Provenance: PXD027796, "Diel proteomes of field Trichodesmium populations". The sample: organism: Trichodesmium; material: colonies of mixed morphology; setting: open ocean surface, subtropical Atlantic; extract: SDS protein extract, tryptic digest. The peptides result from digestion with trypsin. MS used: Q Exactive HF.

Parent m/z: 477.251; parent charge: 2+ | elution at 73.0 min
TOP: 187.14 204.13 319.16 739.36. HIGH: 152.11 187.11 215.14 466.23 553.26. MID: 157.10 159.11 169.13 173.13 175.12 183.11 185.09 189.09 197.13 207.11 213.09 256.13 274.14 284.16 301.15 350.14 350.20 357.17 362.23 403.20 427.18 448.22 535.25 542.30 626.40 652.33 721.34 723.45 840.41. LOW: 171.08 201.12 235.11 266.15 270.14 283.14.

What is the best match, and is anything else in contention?
LTSVSFN[+0.9840]GK - secure, 99%

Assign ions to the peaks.
171.08 internal TS-H2O, 187.11 y2-NH3, 187.14 a2, 189.09 internal TS, 197.13 b2-H2O, 204.13 y2, 207.11 internal SF-CO, 215.14 b2, 235.11 internal SF, 256.13 internal SVS-H2O, 274.14 internal SVS, 284.16 b3-H2O, 301.15 y3-H2O, 319.16 y3, 350.14 internal SFN[+0.9840], 448.22 y4-H2O, 466.23 y4, 535.25 y5-H2O, 553.26 y5, 652.33 y6, 721.34 y7-H2O, 739.36 y7, 840.41 y8

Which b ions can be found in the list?
b2.

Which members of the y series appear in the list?
y2, y3, y4, y5, y6, y7 and y8.